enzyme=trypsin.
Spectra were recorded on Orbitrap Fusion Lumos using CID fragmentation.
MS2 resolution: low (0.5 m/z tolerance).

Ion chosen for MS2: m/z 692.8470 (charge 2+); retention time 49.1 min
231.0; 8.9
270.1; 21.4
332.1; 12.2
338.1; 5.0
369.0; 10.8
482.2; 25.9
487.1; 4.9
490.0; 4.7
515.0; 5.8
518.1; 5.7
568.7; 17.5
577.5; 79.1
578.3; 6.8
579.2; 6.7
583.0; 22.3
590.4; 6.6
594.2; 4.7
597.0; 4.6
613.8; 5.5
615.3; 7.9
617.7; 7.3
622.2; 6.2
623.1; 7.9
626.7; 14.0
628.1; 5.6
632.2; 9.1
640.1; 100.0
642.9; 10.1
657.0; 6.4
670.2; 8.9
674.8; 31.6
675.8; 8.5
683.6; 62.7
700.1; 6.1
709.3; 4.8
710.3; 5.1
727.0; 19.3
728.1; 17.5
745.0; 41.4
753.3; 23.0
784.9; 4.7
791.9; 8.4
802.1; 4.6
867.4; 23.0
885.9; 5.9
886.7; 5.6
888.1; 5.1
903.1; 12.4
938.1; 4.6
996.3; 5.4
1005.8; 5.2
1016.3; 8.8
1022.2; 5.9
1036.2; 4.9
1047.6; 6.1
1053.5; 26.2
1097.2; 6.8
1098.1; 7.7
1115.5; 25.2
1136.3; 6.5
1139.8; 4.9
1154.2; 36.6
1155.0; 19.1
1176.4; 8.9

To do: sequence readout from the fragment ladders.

The precursor ion (m/z 692.8470, charge 2+) has a neutral mass of 1383.679 Da.

Beginning at water plus a proton (19.018), read the y ions from the C-terminus:
y2 270.1: +251.1 = tentatively H + N, order unknown
y3 369.0: +98.9 = V
y4 482.2: +113.2 = L/I
y5 583.0: +100.8 = T
y6 640.1: +57.1 = G
y7 753.3: +113.2 = L/I
y8 867.4: +114.1 = N
y9 996.3: +128.9 = E
y10 1053.5: +57.2 = G
y11 1154.2: +100.7 = T
Going from the last y ion to the whole peptide (MH+): 230.5 = tentatively D + D, or E + T, or M + V, order unknown

b series, reading in from the N-terminus, initial value a proton (1.007):
b2 231.0: +230.0 = tentatively D + D, or E + T, or M + V, order unknown
b3 332.1: +101.1 = T
b? 518.1: +186.0 = tentatively W, or A + D, or E + G, or S + V, order unknown
b? 632.2: +114.1 = N
b? 745.0: +112.8 = L/I
b? 802.1: +57.1 = G
b? 903.1: +101.0 = T
b? 1016.3: +113.2 = L/I
b? 1115.5: +99.2 = V
The whole peptide (MH+ - H2O) lies 251.2 above the last b ion, matching tentatively H + N, order unknown

Combined: [gap 230.0]TGENLGTLV[gap 251.1]. These steps give only the mass of each gap. L stands for leucine or isoleucine, which have the same mass.

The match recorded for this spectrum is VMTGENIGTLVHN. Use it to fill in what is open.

VM accounts for the 230.0 gap (calc. 230.109).
HN accounts for the 251.1 gap (calc. 251.102).
Whole peptide: calculated 1383.682 Da, measured 1383.679.

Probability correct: 99%
Assignments: y2+ 270.1 | y3+ 369.0 | y4+ 482.2 | y5+ 583.0 | y6+ 640.1 | y7+ 753.3 | y8+ 867.4 | y9+ 996.3 | y10+ 1053.5 | y11+ 1154.2 | y11++ 577.5 | b2+ 231.0 | b3+ 332.1 | b5+ 518.1 | b6+ 632.2 | b7+ 745.0 | b8+ 802.1 | b9+ 903.1 | b10+ 1016.3 | b11+ 1115.5 | b12++ 626.7 | y6-H2O+ 622.2 | y6-NH3+ 623.1 | y11-H2O++ 568.7 | b6-NH3+ 615.3 | parent-H2O++ 683.6